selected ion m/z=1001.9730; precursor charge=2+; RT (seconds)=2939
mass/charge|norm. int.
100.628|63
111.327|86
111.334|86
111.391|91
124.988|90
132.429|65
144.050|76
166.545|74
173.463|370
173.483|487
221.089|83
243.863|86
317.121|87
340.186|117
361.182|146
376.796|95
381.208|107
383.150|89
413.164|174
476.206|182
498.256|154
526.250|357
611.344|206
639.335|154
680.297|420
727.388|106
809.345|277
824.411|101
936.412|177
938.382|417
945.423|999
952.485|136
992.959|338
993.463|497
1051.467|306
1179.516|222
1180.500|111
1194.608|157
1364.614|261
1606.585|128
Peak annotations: 361.182 is y3+; 476.206 is y4+; 680.297 is y6+; 809.345 is y7+; 938.382 is y8+; 1051.467 is y9+; 1179.516 is y10+; 1364.614 is y12+; 945.423 is y17++; 340.186 is b3+; 526.250 is b5+; 639.335 is b6+; 824.411 is b8+; 952.485 is b9+; 1194.608 is b11+; 936.412 is y17-H2O++; 498.256 is a5+; 992.959 is p-H2O++; 993.463 is p-NH3++; 413.164 is int(PEGE)
Best candidate: LPEGELGQQIEEGFDEGR, 0.99
Modified residues: none
Formula: C85H131N23O33
Calculated monoisotopic mass: 2001.9280 Da
Explained intensity: 68%
Cleavages seen: 11 of 17
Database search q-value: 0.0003
Protein match: Eukaryotic translation initiation factor 5A (tif512, B6K190)
Protein's organism: Schizosaccharomyces japonicus
Observed mass: 2001.931 Da

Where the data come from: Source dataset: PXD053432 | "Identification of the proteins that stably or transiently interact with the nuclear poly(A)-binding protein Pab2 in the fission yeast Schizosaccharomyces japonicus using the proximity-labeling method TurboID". Sample species: Schizosaccharomyces japonicus. Experimental condition: material: vegetative cells; genotype: Pab2-TurboID fusion; treatment: bait: Pab2-TurboID proximity labeling; extract: streptavidin enrichment of biotinylated proteins. Peptides were produced with trypsin as the protease. The mass spectrometer used was Orbitrap Fusion, with HCD as the fragmentation method.